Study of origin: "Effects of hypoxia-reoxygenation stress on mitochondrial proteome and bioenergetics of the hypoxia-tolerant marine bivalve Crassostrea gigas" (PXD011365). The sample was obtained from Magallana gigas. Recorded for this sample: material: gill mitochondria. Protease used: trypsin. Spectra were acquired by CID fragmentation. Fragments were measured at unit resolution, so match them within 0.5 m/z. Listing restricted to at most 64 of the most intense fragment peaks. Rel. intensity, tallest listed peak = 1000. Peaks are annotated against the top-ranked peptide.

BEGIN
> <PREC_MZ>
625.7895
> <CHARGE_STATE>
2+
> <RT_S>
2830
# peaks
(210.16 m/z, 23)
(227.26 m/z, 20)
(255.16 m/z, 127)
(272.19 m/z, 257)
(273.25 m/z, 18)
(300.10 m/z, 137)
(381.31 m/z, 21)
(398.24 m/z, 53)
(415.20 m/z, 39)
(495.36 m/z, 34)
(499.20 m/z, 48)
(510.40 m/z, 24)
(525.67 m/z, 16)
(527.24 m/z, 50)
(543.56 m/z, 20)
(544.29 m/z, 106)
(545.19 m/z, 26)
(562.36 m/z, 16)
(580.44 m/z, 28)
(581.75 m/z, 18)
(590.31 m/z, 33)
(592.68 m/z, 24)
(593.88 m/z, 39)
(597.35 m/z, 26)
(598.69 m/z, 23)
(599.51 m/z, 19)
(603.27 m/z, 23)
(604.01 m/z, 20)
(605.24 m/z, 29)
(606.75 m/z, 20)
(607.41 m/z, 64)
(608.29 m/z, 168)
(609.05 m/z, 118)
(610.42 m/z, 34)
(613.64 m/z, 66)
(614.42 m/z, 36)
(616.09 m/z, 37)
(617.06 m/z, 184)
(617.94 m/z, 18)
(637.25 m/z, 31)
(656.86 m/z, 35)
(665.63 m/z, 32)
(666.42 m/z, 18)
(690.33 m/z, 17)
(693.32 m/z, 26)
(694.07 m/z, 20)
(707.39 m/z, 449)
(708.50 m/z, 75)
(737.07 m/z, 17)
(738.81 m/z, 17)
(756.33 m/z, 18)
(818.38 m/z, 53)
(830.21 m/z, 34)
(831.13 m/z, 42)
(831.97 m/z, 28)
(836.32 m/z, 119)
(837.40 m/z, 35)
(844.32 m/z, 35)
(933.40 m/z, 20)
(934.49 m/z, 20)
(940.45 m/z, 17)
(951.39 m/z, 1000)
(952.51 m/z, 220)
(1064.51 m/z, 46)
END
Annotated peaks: [(272.19, "a2+"), (300.10, "b2+"), (381.31, "y3+"), (415.20, "b3+"), (495.36, "y4+"), (544.29, "b4+"), (545.19, "b4+ isotope"), (610.42, "y5+"), (617.06, "prec-H2O++"), (707.39, "y6+"), (708.50, "y6+ isotope"), (756.33, "b6+"), (818.38, "y7-H2O+"), (836.32, "y7+"), (837.40, "y7+ isotope"), (951.39, "y8+"), (952.51, "y8+ isotope"), (1064.51, "y9+")]
Candidate: WIDEPDNSFK [firm]
PTMs: none
Error: +2.3 ppm
Matched intensity: 64%
Cleavages seen: 7 of 9
Measured neutral mass: 1249.564 Da
Stretches of unproven order: S8-K10